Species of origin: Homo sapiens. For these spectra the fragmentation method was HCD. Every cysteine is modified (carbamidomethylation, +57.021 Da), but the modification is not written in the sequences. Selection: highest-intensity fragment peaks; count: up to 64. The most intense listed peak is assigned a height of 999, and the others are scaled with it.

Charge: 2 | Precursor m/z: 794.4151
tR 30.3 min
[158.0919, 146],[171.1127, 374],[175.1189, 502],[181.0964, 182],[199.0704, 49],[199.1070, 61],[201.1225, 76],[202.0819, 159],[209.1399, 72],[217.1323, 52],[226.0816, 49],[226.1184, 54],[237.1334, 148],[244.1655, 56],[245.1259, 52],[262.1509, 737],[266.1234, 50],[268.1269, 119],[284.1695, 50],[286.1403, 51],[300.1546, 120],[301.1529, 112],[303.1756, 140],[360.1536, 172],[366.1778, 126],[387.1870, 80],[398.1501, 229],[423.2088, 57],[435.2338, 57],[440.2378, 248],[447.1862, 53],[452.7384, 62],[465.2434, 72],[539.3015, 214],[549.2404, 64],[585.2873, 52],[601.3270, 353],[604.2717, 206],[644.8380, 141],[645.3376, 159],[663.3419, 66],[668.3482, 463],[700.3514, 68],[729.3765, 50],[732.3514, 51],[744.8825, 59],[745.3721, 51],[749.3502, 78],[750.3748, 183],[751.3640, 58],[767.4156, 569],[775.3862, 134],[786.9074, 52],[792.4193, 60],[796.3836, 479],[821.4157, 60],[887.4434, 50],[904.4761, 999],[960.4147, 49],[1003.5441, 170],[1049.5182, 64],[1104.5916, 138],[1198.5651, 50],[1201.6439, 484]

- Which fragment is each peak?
  175.1189 = y(1) +R, 303.1756 = y(2) +Q, 440.2378 = y(3) +H, 539.3015 = y(4) +V, 668.3482 = y(5) +E, 767.4156 = y(6) +V, 904.4761 = y(7) +H, 452.7384 = y(7)²⁺, 1003.5441 = y(8) +V, 1104.5916 = y(9) +T, 1201.6439 = y(10) +P, 601.3270 = y(10)²⁺, 644.8380 = y(11)²⁺ +S, 744.8825 = y(13)²⁺ +AE, 171.1127 = b(2) +VA, 300.1546 = b(3) +E, 387.1870 = b(4) +S, 585.2873 = b(6) +PT, 821.4157 = b(8) +VH, 1049.5182 = b(10) +VE, 158.0919 = y(1)-NH3, 423.2088 = y(3)-NH3, 887.4434 = y(7)-NH3, 700.3514 = y(12)-H2O²⁺, 181.0964 = internal-PT-H2O, 199.1070 = internal-PT, 201.1225 = internal-TV, 209.1399 = internal-VH-CO, 237.1334 = internal-VH, 266.1234 = internal-HQ, 268.1269 = internal-SPT-H2O, 286.1403 = internal-SPT, 366.1778 = internal-HVE, 435.2338 = internal-PTVH, 465.2434 = internal-VHVE, 663.3419 = internal-PTVHVE, 645.3376 = y(11)²⁺+i

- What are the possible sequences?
  VAESPTVHVEVHQR
Reliability: secure

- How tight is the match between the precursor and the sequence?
  By calculation the m/z is 794.4155, which means an error of -0.5 ppm.

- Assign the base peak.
  The ion y(7) accounts for m/z 904.4761: the last 7 residues (HVEVHQR), charge 1+.

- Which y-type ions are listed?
  y1, y2, y3, y4, y5, y6, y7, y8, y9, y10, y11 and y13.